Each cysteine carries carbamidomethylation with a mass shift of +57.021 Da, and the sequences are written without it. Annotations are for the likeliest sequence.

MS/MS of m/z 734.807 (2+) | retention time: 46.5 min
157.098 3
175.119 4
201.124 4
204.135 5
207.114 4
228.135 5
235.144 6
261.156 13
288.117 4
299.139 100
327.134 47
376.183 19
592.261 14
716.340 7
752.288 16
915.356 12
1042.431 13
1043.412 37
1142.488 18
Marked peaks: 204.14 y2; 261.16 y3; 376.18 y4; 592.26 y6; 752.29 y7; 915.36 y8; 1043.41 y10; 1142.49 y11; 327.13 b2; 288.12 y6-NH3++; 299.14 a2; 157.10 internal-VG; 228.14 internal-VGA
Shortlist: {"YYVGAYCSEN(deam)GGK": "99%"}
Modifications: deamidation on N10
Formula: C64H89N15O23S
Intensity explained: 88%
Cleavages seen: 8 of 12
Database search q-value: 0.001
Stretches of unproven order: G4-A5, S8-E9, G12-K13

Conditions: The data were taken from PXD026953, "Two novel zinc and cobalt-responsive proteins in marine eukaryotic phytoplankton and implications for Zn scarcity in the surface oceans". The study asks how marine diatoms respond at the proteome level to scarce zinc and cobalt, and identifies two Zn/Co responsive proteins (ZCRP-A and ZCRP-B). In this dataset, Thalassiosira pseudonana cultures grown with added zinc (no cobalt) or with a range of added cobalt (no zinc) were analysed by label-free global proteomics. The sample: organism: Thalassiosira pseudonana; strain: CCMP1335; material: whole cells; treatment: cobalt added (no zinc); time: log phase; medium: EDTA-buffered trace metal seawater medium. Digestion enzyme: trypsin. For these measurements the instrument was Q Exactive.